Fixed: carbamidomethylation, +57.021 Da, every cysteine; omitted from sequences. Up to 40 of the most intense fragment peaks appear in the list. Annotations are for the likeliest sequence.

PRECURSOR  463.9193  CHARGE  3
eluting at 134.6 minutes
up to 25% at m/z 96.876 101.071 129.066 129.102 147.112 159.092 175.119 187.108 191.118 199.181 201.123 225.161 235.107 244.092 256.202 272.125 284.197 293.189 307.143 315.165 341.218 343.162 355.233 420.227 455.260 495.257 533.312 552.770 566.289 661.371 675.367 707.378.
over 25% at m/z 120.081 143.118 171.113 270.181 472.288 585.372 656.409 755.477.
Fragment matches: y1 147.112, y2 307.143, y3 420.227, y4 533.312, y5 661.371, b2 129.066, b3 244.092, b4 343.162, y1-H2O 129.102, a2 101.071, a4 315.165
ID: AGDVIATTQILCK
Estimated probability: 90%
Molecular formula: C59H104N16O20S; Theoretical neutral mass: 1388.7334 Da; Precursor error: +2.0 ppm; Explained intensity: 15%; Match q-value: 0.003; Observed mass: 1388.736 Da

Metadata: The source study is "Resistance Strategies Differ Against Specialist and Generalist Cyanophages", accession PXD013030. The peptides result from digestion with trypsin. The instrument in this experiment was Q Exactive; ions were fragmented by HCD.